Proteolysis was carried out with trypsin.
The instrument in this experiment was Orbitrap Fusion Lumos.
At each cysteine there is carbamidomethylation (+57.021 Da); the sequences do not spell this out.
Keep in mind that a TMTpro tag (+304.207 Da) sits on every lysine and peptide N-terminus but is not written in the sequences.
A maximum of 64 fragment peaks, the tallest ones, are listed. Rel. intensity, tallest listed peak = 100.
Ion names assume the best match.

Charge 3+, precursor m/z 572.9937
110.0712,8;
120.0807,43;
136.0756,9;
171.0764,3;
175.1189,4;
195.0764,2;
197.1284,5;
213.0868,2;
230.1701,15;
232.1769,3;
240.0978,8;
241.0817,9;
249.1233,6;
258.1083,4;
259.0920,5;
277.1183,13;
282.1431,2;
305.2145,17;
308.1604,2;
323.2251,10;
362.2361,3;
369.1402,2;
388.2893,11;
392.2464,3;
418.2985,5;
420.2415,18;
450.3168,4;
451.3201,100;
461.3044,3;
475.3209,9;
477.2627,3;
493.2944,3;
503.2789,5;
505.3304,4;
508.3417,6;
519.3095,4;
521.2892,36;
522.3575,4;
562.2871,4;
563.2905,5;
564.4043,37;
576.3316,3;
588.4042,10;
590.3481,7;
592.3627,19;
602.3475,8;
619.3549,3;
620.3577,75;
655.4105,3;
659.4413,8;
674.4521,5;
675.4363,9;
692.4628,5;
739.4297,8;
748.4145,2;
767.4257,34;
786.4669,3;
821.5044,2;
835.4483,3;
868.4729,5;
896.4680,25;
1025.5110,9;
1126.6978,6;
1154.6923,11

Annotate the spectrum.
120.0807 -> imm F, 240.0978 -> int(EQ-18), 241.0817 -> int(EE-18), 249.1233 -> int(FE-28), 258.1083 -> int(EQ), 259.0920 -> int(EE), 277.1183 -> int(FE), 305.2145 -> tag ion, 392.2464 -> a(1), 420.2415 -> b(1), 451.3201 -> y(1), 493.2944 -> a(2), 503.2789 -> b(2)-18, 521.2892 -> b(2), 564.4043 -> y(2), 592.3627 -> a(3), 602.3475 -> b(3)-18, 620.3577 -> b(3), 674.4521 -> y(3)-18, 675.4363 -> y(3)-17, 692.4628 -> y(3), 739.4297 -> a(4), 767.4257 -> b(4), 821.5044 -> y(4), 868.4729 -> a(5), 896.4680 -> b(5), 1025.5110 -> b(6)

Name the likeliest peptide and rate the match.
DTVFEEQIK, very high